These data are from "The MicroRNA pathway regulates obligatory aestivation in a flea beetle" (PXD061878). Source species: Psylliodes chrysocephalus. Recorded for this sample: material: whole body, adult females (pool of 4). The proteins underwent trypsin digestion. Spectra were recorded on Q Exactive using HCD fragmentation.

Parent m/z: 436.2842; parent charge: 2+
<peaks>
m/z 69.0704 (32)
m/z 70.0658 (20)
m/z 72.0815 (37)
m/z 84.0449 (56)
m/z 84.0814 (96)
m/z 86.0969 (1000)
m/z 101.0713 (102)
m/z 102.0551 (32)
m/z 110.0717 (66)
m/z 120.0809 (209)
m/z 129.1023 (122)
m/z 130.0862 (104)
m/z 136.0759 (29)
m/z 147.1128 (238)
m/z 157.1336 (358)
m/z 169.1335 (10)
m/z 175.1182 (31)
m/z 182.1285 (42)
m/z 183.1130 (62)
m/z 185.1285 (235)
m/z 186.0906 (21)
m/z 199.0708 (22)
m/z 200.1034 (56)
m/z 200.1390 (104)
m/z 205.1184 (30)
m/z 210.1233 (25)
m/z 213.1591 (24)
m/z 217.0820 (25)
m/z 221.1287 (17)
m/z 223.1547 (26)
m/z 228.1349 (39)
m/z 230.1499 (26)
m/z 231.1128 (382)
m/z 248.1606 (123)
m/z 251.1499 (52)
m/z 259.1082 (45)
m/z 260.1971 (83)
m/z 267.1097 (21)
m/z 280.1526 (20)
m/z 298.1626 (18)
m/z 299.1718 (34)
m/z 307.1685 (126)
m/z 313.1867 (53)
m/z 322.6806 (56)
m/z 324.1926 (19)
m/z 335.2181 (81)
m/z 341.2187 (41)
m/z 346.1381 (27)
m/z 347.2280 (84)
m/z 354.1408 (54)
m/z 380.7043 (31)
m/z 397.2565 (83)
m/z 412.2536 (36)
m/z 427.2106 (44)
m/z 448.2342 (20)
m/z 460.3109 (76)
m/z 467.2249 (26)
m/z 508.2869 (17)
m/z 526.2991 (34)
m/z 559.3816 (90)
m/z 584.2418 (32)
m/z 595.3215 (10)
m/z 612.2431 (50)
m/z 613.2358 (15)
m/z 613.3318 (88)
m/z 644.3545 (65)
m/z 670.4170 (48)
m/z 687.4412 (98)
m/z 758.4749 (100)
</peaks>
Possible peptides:
1) IAQVLVTK [0.99]
Modified residues: none | Matched intensity: 62% | Species: Psylliodes chrysocephalus | Neutral mass: 870.554 Da
Fragment assignments: 72.0815: V immonium, 84.0449: Q-NH3 immonium, 84.0814: K-NH3 immonium, 86.0969: L/I immonium, 101.0713: Q immonium, 129.1023: y1-H2O+, 130.0862: y1-NH3+, 147.1128: y1+, 157.1336: a2+, 185.1285: b2+, 200.1034: AQ internal, 200.1390: QV-CO internal, 213.1591: VL internal, 228.1349: QV internal, 230.1499: y2-H2O+, 248.1606: y2+, 299.1718: AQV internal, 313.1867: b3+, 335.2181: y6-H2O++, 341.2187: QVL internal, 347.2280: y3+, 412.2536: b4+, 460.3109: y4+, 559.3816: y5+, 670.4170: y6-NH3+, 687.4412: y6+, 758.4749: y7+